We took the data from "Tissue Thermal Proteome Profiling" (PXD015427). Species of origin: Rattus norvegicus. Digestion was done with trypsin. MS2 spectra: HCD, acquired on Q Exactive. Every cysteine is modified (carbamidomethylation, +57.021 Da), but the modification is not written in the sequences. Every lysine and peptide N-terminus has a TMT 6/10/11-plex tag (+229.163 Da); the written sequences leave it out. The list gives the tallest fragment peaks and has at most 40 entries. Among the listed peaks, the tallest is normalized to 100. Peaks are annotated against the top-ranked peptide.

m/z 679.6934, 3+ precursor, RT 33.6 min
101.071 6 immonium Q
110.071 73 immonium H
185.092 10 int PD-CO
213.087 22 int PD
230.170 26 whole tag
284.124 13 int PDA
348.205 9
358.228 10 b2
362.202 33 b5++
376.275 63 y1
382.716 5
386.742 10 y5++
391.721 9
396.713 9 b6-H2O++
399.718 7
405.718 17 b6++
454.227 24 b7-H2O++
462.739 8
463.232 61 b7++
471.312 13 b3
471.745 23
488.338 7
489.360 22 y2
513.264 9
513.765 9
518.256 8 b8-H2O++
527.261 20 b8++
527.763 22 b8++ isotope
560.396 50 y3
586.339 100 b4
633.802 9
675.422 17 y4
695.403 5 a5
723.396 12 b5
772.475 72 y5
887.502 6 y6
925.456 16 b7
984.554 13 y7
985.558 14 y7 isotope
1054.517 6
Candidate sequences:
1. GALDHSDQPDPDAIK [almost certain]
Modified residues: only the fixed ones
Backbone bonds with an ion: 13 of 14
Organism: Rattus norvegicus
Peptide ends: one end was not made by the enzyme
Stretches of unproven order: G1-A2